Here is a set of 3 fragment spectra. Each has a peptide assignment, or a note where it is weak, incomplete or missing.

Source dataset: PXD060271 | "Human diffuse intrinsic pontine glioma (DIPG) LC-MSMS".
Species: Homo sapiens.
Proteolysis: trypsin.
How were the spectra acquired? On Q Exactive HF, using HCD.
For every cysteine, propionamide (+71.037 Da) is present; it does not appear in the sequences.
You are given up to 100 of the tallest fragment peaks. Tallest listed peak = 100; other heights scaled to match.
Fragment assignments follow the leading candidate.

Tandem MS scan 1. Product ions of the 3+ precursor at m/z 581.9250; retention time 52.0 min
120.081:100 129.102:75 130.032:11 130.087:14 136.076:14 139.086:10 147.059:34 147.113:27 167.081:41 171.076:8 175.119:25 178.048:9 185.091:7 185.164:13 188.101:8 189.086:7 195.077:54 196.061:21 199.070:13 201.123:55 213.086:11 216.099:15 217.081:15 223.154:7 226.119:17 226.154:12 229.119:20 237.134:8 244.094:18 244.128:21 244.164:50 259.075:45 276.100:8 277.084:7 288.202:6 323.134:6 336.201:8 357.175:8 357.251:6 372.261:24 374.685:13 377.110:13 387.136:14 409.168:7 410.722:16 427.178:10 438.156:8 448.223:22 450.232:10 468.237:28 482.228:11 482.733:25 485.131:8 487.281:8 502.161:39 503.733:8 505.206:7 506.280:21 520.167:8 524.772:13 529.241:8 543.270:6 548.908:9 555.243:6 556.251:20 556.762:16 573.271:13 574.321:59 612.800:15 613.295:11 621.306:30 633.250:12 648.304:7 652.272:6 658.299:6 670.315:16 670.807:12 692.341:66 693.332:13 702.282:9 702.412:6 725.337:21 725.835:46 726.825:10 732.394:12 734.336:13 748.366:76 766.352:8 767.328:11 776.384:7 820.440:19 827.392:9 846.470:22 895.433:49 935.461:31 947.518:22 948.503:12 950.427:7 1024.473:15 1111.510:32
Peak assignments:
immonium F: 120.081
y1-18: 129.102
y1-17: 130.087
y1: 147.113
b2-64: 213.086
y2-18: 226.154
y2: 244.164
b2-18: 259.075
b2: 277.084
int QDL: 357.175
y3: 372.261
y6^2+: 374.685
int CSD: 377.110
b3-18: 387.136
y7^2+: 448.223
y4: 487.281
b4-18: 502.161
y8-18^2+: 503.733
int CSDK: 505.206
b4: 520.167
y9^2+: 556.251
y5: 574.321
y10^2+: 612.800
b5: 633.250
y11^2+: 670.315
b6-18: 702.282
y12-18^2+: 725.337
y12-17^2+: 725.835
y12^2+: 734.336
y6: 748.366
y7: 895.433
y8: 1024.473
y9: 1111.510
Ranked matches:
1. EM[Oxidation]QDLSEFCSDKPK, 0.99
Calculated monoisotopic mass: 1742.7491 Da | Backbone bonds with an ion: 12 of 13

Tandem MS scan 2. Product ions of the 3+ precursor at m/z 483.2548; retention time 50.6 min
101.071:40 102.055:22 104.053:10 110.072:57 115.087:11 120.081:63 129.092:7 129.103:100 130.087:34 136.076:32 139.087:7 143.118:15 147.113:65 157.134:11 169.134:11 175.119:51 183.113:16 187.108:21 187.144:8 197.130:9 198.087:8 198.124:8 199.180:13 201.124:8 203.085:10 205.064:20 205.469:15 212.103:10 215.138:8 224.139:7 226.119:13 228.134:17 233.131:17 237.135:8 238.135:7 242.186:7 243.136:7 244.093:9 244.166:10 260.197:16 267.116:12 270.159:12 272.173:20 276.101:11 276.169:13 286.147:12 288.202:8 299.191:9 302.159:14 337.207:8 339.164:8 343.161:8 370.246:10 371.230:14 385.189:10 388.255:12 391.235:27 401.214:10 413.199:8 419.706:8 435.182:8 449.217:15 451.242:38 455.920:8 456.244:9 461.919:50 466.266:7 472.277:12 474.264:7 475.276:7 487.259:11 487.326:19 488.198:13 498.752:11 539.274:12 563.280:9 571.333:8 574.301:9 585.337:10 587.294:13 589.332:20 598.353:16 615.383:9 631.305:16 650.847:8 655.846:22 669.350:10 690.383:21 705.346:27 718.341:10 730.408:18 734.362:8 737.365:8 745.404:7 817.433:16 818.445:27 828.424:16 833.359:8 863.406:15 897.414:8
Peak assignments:
immonium Q: 101.071
immonium M: 104.053
y1-18: 129.103
y1-17: 130.087
y1: 147.113
y2-18: 242.186
y4^2+: 244.166
y2: 260.197
y3-18: 370.246
y3-17: 371.230
y3: 388.255
b3: 435.182
p-64^3+: 461.919
y4: 487.326
y10^2+: 585.337
y5-17: 598.353
y5: 615.383
b5: 631.305
y11^2+: 650.847
b6: 718.341
y6: 730.408
y7: 817.433
b7: 833.359
Ranked matches:
1. M[Oxidation]MRPVSDQVQIK, 0.50
2. MM[Oxidation]RPVSDQVQIK, 0.50
The peaks do not settle the modification site.

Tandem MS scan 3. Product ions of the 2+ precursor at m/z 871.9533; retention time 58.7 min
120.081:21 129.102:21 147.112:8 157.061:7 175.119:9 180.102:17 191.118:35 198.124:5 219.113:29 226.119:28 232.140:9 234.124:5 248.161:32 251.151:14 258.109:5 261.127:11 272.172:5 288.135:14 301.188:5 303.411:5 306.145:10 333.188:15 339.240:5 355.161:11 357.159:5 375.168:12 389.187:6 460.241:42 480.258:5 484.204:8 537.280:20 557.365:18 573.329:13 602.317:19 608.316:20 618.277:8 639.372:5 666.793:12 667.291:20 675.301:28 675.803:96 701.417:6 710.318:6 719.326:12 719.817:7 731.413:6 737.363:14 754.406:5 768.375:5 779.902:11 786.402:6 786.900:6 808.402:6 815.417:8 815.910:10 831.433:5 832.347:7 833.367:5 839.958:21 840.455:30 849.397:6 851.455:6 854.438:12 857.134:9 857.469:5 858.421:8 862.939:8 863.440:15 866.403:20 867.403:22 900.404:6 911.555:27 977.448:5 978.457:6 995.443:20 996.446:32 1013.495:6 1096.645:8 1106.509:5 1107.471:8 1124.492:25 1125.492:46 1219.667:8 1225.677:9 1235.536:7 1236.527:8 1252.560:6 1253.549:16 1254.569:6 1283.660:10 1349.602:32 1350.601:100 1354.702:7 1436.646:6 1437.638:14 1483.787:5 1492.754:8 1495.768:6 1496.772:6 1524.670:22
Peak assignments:
y1-18: 129.102
y1: 147.112
y2: 248.161
b2: 261.127
b3: 389.187
y4: 460.241
y5: 573.329
y6: 701.417
y14^2+: 815.417
b7: 832.347
p-64^2+: 839.958
p-64^2+ isotope: 840.455
p-18^2+: 862.939
p-17^2+: 863.440
y8: 911.555
y10: 1096.645
b11-64: 1219.667
y11: 1225.677
b11: 1283.660
y12: 1354.702
b13: 1495.768
b13 isotope: 1496.772
Ranked matches:
1. IM[Oxidation]QEEGQPLKLPDTK, 0.99
Calculated monoisotopic mass: 1741.8920 Da | Backbone bonds with an ion: 11 of 14